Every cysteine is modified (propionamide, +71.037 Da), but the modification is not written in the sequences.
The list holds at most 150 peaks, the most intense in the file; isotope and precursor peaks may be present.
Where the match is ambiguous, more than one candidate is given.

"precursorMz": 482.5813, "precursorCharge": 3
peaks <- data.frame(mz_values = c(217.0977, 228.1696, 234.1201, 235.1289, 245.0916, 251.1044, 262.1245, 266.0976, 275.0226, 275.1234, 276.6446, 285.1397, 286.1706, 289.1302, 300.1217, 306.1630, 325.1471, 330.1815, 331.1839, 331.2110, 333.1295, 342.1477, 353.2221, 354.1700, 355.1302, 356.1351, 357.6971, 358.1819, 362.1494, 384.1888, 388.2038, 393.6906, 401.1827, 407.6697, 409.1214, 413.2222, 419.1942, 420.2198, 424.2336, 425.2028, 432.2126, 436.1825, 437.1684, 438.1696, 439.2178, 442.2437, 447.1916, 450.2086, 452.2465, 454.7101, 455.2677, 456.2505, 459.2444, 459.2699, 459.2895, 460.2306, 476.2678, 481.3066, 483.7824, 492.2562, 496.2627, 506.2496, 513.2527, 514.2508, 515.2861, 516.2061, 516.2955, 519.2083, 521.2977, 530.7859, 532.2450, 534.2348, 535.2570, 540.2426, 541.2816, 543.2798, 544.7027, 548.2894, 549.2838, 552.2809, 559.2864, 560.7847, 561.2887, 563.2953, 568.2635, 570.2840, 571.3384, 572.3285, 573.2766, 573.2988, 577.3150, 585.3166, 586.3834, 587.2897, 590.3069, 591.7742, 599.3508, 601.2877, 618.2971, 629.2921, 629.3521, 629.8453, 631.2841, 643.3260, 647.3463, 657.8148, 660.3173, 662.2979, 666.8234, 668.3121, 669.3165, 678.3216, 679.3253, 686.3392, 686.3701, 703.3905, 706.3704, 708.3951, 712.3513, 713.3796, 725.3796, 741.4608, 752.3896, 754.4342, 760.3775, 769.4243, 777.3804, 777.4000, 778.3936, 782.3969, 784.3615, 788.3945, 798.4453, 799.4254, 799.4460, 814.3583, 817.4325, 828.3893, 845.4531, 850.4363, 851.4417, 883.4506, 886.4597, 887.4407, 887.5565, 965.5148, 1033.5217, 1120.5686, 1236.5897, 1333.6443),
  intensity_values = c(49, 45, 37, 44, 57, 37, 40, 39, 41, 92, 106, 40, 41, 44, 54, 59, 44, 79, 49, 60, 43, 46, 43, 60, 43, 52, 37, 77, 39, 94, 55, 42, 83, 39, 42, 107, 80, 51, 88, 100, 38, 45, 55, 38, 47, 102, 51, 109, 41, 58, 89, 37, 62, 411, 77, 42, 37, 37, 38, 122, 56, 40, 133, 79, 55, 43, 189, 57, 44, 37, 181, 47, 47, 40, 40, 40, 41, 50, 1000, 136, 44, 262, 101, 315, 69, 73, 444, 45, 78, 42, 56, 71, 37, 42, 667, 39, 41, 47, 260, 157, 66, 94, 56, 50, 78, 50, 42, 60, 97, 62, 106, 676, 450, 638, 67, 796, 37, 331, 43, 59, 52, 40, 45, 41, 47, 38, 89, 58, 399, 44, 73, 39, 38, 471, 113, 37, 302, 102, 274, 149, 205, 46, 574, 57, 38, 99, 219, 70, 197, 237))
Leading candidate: LPDSFSLHGSVMR (prob. 99%)
Chemical formula: C63H100N18O19S; Calculated mass: 1444.7133 Da; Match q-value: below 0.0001; Species: Homo sapiens; Stretches of unproven order: S10-V11, M12-R13
Assigned peaks:
| m/z | ion |
|---|---|
| 289.1302 | y2-NH3 |
| 300.1217 | internal-PDS |
| 306.1630 | y2 |
| 388.2038 | y3-NH3 |
| 437.1684 | internal-DSFS |
| 447.1916 | internal-PDSF |
| 492.2562 | y4 |
| 532.2450 | y5-NH3 |
| 549.2838 | y5 |
| 552.2809 | y10-NH3^2+ |
| 560.7847 | y10^2+ |
| 561.2887 | y10^2+ 13C |
| 618.2971 | y11^2+ |
| 629.2921 | b6-H2O |
| 657.8148 | y12-H2O^2+ |
| 666.8234 | y12^2+ |
| 669.3165 | y6-NH3 |
| 686.3392 | y6 |
| 760.3775 | b7 |
| 782.3969 | y7-NH3 |
| 799.4254 | y7 |
| 886.4597 | y8 |
| 1033.5217 | y9 |
| 1120.5686 | y10 |

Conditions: Source organism: Homo sapiens. Experimental condition: material: cerebral cortex; clinical group: chronic traumatic encephalopathy; extract: sarkosyl-insoluble fraction. Cleavage enzyme: trypsin. Which instrument? timsTOF Pro.